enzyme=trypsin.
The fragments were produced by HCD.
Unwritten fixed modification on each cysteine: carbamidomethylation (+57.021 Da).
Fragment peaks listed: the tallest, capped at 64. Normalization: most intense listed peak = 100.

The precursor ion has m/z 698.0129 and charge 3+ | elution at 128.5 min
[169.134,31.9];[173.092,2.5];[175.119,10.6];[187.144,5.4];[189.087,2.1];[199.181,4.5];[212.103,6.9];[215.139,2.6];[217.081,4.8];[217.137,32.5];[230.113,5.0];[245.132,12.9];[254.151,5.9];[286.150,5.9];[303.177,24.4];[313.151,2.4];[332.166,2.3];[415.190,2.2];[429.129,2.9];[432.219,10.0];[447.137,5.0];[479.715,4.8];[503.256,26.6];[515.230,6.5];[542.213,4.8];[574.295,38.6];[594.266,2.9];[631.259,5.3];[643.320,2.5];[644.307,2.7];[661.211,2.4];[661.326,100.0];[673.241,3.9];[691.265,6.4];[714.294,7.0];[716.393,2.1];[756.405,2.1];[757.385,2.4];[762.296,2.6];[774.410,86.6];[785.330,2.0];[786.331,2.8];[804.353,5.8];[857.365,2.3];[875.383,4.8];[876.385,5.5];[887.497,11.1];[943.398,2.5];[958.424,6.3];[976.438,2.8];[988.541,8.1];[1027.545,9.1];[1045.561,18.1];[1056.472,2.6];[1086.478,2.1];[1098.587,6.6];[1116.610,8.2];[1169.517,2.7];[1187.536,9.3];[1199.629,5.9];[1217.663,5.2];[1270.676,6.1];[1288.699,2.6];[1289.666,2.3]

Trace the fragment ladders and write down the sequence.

Since the precursor at m/z 698.0129 has charge 3+, its neutral mass is 2091.017 Da.

Reading from the C-terminal end, the y series starts at water plus a proton (19.018):
y1 175.119: +156.101 = R
y2 303.177: +128.058 = Q
y3 432.219: +129.042 = E
y4 503.256: +71.037 = A
y5 574.295: +71.039 = A
y6 661.326: +87.031 = S
y7 774.410: +113.084 = L/I
y8 887.497: +113.087 = L/I
y9 988.541: +101.044 = T
y10 1045.561: +57.020 = G
y11 1116.610: +71.049 = A
y12 1217.663: +101.053 = T
y13 1288.699: +71.036 = A
End of the y ladder to MH+: 803.33 = an unread stretch

The b ions, taken from the N-terminus, build up from a proton (1.007):
b2 245.132: +244.125 = a gap that may be F + P, or L/I + M (this step gives no order)
b3 332.166: +87.034 = S
b? 691.265: +359.099 = an unread stretch
b? 804.353: +113.088 = L/I
b? 875.383: +71.030 = A
b? 976.438: +101.055 = T

These singly charged ions give only part of the sequence: {244.125}S{359.099}LATAGTLLSAAEQR. Mass does not tell L from I, so L stands for either.

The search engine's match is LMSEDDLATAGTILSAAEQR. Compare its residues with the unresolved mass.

The gap of 244.125 is LM, calculated 244.125.
The gap of 359.099 is EDD, calculated 359.096.
The peptide's calculated mass is 2091.015 Da.

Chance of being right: 0.99
Matched peaks: {"y1": 175.119, "y2": 303.177, "y3": 432.219, "y4": 503.256, "y5": 574.295, "y6": 661.326, "y7": 774.410, "y8": 887.497, "y9": 988.541, "y10": 1045.561, "y11": 1116.610, "y12": 1217.663, "y13": 1288.699, "b2": 245.132, "b3": 332.166, "b6": 691.265, "b7": 804.353, "b8": 875.383, "b9": 976.438, "y2-NH3": 286.150, "y3-NH3": 415.190, "y6-H2O": 643.320, "y6-NH3": 644.307, "y7-H2O": 756.405, "y7-NH3": 757.385, "y10-H2O": 1027.545, "y11-H2O": 1098.587, "y12-H2O": 1199.629, "y13-H2O": 1270.676, "b6-H2O": 673.241, "b7-H2O": 786.331, "b8-H2O": 857.365, "b9-H2O": 958.424, "b11-H2O": 1086.478, "b12-H2O": 1187.536, "a2": 217.137, "internal-AT": 173.092, "internal-TI-CO": 187.144, "internal-SE-CO": 189.087, "internal-TAG-H2O": 212.103, "internal-TI": 215.139, "internal-SE": 217.081, "internal-TAG": 230.113, "internal-SEDD": 447.137}